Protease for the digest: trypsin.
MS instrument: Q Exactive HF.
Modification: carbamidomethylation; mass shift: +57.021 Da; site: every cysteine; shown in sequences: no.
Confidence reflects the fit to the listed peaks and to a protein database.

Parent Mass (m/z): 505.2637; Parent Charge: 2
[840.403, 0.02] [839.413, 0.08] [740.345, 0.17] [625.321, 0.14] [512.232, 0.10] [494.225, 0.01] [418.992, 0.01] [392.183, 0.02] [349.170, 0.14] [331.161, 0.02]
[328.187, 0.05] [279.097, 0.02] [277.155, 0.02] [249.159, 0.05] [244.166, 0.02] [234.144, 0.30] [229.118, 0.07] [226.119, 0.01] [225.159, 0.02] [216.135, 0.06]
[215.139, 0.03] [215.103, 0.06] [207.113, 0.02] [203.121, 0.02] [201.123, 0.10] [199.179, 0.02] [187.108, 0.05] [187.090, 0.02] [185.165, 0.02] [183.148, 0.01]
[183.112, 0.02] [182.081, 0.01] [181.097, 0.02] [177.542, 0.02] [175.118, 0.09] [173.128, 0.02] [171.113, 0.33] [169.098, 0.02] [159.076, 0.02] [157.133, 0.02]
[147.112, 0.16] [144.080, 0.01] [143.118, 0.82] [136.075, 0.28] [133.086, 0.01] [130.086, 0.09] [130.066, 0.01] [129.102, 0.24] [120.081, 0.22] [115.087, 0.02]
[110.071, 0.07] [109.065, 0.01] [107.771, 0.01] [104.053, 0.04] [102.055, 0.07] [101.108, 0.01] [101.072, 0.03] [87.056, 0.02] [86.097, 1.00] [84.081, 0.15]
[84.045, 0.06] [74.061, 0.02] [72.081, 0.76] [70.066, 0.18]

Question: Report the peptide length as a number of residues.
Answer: The peptide is 9 residues long.

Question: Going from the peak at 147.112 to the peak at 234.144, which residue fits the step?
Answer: Gap of 87.032 observed, consistent with residue mass 87.032 for serine (S).

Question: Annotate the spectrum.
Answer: 147.112 [y1 +K]; 234.144 [y2 +S]; 349.170 [y3 +D]; 512.232 [y4 +Y]; 625.321 [y5 +L]; 740.345 [y6 +D]; 839.413 [y7 +V]; 171.113 [b2 +GL]; 129.102 [y1-H2O]; 130.086 [y1-NH3]; 216.135 [y2-H2O]; 331.161 [y3-H2O]; 494.225 [y4-H2O]; 143.118 [a2]; 187.108 [VD-CO internal]; 201.123 [DL-CO internal]; 215.103 [VD internal]; 229.118 [DL internal]; 249.159 [LY-CO internal]; 277.155 [LY internal]; 279.097 [YD internal]; 328.187 [LVD internal]; 392.183 [DLY internal]; 72.081 [immonium V]; 84.081 [immonium K-NH3]; 86.097 [immonium L/I]; 101.108 [immonium K]; 136.075 [immonium Y]; 840.403 [y7 13C]

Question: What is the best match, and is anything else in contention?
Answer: GLVDLYDSK
Estimated confidence: near certain, 99%
Not ruled out: none in contention